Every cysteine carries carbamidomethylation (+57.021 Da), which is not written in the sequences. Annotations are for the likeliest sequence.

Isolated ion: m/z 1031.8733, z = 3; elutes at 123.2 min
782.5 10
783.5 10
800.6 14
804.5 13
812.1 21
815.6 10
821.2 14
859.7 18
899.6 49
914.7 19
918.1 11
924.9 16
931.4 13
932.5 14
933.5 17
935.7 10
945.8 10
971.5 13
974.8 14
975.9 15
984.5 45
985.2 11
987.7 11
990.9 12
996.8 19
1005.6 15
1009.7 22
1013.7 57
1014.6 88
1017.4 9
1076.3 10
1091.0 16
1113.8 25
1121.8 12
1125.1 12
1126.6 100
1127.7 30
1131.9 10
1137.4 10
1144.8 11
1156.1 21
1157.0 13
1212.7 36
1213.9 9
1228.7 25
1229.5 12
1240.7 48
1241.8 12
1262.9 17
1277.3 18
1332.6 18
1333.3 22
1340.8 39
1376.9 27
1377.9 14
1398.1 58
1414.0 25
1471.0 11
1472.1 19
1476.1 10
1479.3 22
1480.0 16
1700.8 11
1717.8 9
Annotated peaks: [(815.6, "y7"), (914.7, "y8 +V"), (1126.6, "y10 +PD"), (1240.7, "y11 +N"), (1376.9, "y12 +K[+8.0142]"), (1476.1, "y13 +V"), (812.1, "y14²⁺ +F"), (1076.3, "y19²⁺"), (1212.7, "y21²⁺ +IC"), (1277.3, "y22²⁺ +E"), (1398.1, "y24²⁺ +LQ"), (1479.3, "y25²⁺ +Y"), (1014.6, "b8"), (1113.8, "b9 +V"), (1228.7, "b10 +D"), (859.7, "b14²⁺"), (984.5, "b16²⁺ +K[+8.0142]N"), (1414.0, "b24²⁺"), (1127.7, "y10+i"), (1229.5, "b10+i"), (1241.8, "y11+i"), (1377.9, "y12+i")]
Proposed peptides:
1. K[+8.0142]YLQEICAVDQDFVK[+8.0142]NPDVTVEAFLK[+8.0142] [very strong]
Modifications: a heavy SILAC label on K1, a heavy SILAC label on K15 and a heavy SILAC label on K26
Monoisotopic mass: 3092.5955 Da
Precursor error: +0.8 ppm
Intensity explained: 50%
Bond coverage: 16 of 25
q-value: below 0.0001
Protein's organism: Staphylococcus aureus
Observed mass: 3092.598 Da
Order not shown by the fragments: L3-Q4, I6-C7, Q11-D12, P17-D18, T20-F24, L25-K26

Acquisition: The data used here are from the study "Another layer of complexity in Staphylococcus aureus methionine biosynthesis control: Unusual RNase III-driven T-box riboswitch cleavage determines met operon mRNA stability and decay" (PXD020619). The sample is from Staphylococcus aureus subsp. aureus str. Newman. The sample was digested using trypsin. Frag. method: CID. MS2 resolution: low (0.5 m/z tolerance).